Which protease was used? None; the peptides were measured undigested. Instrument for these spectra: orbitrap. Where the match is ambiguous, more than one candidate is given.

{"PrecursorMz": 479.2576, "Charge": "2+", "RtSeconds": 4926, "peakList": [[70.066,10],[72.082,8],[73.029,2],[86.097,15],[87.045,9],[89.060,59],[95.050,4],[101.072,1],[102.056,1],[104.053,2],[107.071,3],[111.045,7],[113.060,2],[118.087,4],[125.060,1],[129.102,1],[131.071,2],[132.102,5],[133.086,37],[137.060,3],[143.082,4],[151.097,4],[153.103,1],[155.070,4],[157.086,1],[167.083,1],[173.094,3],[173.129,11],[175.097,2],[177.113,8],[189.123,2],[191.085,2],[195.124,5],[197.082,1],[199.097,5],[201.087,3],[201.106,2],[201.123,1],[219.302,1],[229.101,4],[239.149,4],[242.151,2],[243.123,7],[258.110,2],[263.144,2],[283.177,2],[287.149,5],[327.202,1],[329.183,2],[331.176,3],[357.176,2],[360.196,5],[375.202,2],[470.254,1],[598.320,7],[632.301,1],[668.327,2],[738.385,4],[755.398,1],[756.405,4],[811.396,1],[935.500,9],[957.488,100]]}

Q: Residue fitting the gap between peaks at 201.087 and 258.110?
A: The residue matching the gap of 57.023 is glycine (G), residue mass 57.021.

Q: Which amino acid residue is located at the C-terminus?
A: Leucine or isoleucine, symbol L/I.

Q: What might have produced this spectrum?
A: AEGVLQPMI (confidence 0.99)

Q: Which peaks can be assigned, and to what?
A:
| m/z | ion |
|---|---|
| 132.102 | y1 |
| 263.144 | y2 |
| 360.196 | y3 |
| 201.087 | b2 |
| 258.110 | b3 |
| 357.176 | b4 |
| 598.320 | b6 |
| 173.094 | a2 |
| 329.183 | a4 |
| 70.066 | imm P |
| 72.082 | imm V |
| 86.097 | imm L/I |
| 101.072 | imm Q |
| 102.056 | imm E |
| 104.053 | imm M |

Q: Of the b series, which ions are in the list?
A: b2, b3, b4 and b6.